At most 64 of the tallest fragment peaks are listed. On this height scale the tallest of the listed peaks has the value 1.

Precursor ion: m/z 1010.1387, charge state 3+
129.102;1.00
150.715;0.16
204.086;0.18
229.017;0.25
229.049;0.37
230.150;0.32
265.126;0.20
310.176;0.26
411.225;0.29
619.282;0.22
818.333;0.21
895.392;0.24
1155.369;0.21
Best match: KSC(cam)SGVEFSTSGSSNTDTGKVTGTLETKY, about even, 60%
Precursor neutral mass: 3027.394 Da
Labelled peaks:
ion	m/z
y2	310.176
y3	411.225
b6	619.282
b8	895.392

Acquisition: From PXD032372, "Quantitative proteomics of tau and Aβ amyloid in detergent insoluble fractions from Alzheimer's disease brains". The sample was sourced from Homo sapiens. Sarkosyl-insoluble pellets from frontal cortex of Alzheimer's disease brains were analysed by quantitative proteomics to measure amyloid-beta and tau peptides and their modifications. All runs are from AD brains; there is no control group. Recorded for this sample: material: frontal cortex; clinical group: Alzheimer's disease. Proteins were subjected to digestion with Lys-N. Precursors were fragmented using HCD; instrument: Orbitrap Eclipse.